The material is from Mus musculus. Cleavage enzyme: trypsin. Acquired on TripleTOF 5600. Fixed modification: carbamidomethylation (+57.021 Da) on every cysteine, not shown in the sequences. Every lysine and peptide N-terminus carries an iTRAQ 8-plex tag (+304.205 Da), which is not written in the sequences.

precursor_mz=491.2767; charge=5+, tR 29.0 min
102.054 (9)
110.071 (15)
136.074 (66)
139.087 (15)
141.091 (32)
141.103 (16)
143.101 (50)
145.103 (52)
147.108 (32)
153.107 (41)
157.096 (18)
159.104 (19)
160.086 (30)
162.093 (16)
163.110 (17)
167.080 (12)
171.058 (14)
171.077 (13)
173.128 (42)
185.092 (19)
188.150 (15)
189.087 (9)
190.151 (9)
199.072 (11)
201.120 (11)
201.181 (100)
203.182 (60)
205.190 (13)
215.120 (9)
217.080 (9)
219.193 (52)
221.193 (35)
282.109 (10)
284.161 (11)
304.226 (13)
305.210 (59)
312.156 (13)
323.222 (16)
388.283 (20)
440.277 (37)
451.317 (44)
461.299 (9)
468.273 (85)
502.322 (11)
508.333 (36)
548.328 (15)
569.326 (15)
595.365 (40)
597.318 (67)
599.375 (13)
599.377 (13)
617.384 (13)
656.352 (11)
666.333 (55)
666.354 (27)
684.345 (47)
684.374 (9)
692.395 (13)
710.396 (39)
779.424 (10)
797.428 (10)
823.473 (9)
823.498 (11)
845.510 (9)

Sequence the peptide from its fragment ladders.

The 5+ precursor at m/z 491.2767 corresponds to a neutral mass of 2451.347 Da.

In the y series, reading runs from the C-terminus and begins at water plus a proton (19.018):
y1 451.317: +432.299 = K(+304.21)
y2 508.333: +57.016 = G
y3 595.365: +87.032 = S
y4 710.396: +115.031 = D
y5 823.473: +113.077 = L/I
From the final y ion to the whole peptide (MH+): 1628.88 = a stretch that the mass alone does not identify

b ions, from the N-terminus, starting at a proton (1.007):
b1 468.273: +467.266 = Y with the terminal +304.21
b2 597.318: +129.045 = E
b3 684.345: +87.027 = S
b4 797.428: +113.083 = L/I

b 797.428 plus y 823.473 differs from the neutral mass plus two protons by 832.46 = a stretch that the mass alone does not identify

These steps get as far as YESL[gap 832.46]LDSGK, leaving the gaps open. L is written for L/I.

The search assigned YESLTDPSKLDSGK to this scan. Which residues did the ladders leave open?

832.46: TDPSK[+304.2054], 832.460 by calculation
Peptide mass: 2451.362 Da (calculated).

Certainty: very strong
Explained peaks: 451.317 -> y1 | 508.333 -> y2 | 595.365 -> y3 | 710.396 -> y4 | 823.473 -> y5 | 468.273 -> b1 | 597.318 -> b2 | 684.345 -> b3 | 797.428 -> b4 | 692.395 -> y4-H2O | 666.333 -> b3-H2O | 779.424 -> b4-H2O | 440.277 -> a1 | 569.326 -> a2 | 656.352 -> a3 | 599.377 -> int(PSK-H2O) | 617.384 -> int(PSK) | 102.054 -> immonium E | 136.074 -> immonium Y | 305.210 -> whole tag